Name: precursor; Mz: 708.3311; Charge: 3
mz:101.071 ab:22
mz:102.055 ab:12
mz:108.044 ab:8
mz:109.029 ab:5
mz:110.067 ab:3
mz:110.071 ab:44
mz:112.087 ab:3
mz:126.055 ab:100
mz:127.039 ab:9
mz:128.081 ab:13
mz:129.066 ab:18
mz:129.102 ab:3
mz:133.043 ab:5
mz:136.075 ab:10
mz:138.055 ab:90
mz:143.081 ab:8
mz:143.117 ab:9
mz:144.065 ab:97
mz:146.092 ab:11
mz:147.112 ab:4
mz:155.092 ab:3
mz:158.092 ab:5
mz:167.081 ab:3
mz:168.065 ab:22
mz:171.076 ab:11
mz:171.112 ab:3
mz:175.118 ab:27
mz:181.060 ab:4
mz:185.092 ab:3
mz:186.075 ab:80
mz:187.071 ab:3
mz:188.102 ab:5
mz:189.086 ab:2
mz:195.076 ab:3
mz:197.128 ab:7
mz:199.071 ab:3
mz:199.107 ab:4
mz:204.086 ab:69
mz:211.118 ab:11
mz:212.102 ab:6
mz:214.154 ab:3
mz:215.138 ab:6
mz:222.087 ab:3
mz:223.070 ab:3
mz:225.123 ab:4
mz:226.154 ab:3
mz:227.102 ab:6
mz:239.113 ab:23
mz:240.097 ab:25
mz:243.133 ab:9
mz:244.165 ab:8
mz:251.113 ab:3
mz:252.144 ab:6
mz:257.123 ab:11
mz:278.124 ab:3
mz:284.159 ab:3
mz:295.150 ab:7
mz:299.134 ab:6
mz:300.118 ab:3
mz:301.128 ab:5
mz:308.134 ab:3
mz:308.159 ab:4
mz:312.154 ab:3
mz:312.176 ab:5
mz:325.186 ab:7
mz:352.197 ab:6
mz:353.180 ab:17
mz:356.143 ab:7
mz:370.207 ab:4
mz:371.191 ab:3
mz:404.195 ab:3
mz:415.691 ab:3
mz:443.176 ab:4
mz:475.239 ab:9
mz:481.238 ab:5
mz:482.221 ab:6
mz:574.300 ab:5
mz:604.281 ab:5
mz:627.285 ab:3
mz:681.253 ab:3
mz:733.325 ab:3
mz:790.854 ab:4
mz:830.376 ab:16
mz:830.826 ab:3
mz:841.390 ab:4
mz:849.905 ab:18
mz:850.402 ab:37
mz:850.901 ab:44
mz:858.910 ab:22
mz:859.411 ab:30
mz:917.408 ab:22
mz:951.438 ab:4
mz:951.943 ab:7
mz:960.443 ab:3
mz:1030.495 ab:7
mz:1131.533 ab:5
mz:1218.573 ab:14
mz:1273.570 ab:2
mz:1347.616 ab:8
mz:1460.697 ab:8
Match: QQLESTISPEEYHR, carrying O-linked sugar of composition HexNAc2 (+406.159 Da) at an undetermined site (prob. 0.90)
Annotated peaks:
| m/z | ion |
|---|---|
| 101.071 | a1+ |
| 102.055 | imm. E |
| 110.071 | imm. H |
| 112.087 | imm. R-NH3 |
| 136.075 | imm. Y |
| 138.055 | HexNAc fragment oxonium |
| 144.065 | HexNAc fragment oxonium |
| 158.092 | y1-NH3+ |
| 167.081 | internal SP-H2O |
| 168.065 | HexNAc-2H2O oxonium |
| 171.076 | internal ST-H2O |
| 175.118 | y1+ |
| 185.092 | internal SP |
| 186.075 | HexNAc-H2O oxonium |
| 189.086 | internal ST |
| 197.128 | internal TI-H2O |
| 199.107 | internal PE-CO |
| 204.086 | HexNAc oxonium |
| 215.138 | internal TI |
| 225.123 | internal LE-H2O |
| 227.102 | internal PE |
| 239.113 | b2-H2O+ |
| 240.097 | b2-NH3+ |
| 243.133 | internal LE |
| 257.123 | b2+ |
| 295.150 | y2-NH3+ |
| 301.128 | internal YH |
| 312.176 | y2+ |
| 352.197 | b3-H2O+ |
| 353.180 | b3-NH3+ |
| 356.143 | internal PEE |
| 370.207 | b3+ |
| 371.191 | internal QLE |
| 415.691 | y6++ |
| 443.176 | internal SPEE |
| 475.239 | y3+ |
| 481.238 | b4-H2O+ |
| 482.221 | b4-NH3+ |
| 604.281 | y4+ |
| 733.325 | y5+ |
| 830.376 | y6+ |
| 858.910 | Y0++ |
| 859.411 | Y0++ 13C |
| 917.408 | y7+ |
| 960.443 | Y1++ |
| 1030.495 | y8+ |
| 1131.533 | y9+ |
| 1218.573 | y10+ |
| 1347.616 | y11+ |
| 1460.697 | y12+ |

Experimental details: Material from Brugia malayi was analysed. Experimental condition: material: whole worms; time: adult male; treatment: PNGase F deglycosylation in 18O water; extract: total tryptic peptides (no enrichment). Digest: trypsin. Measured on Q Exactive.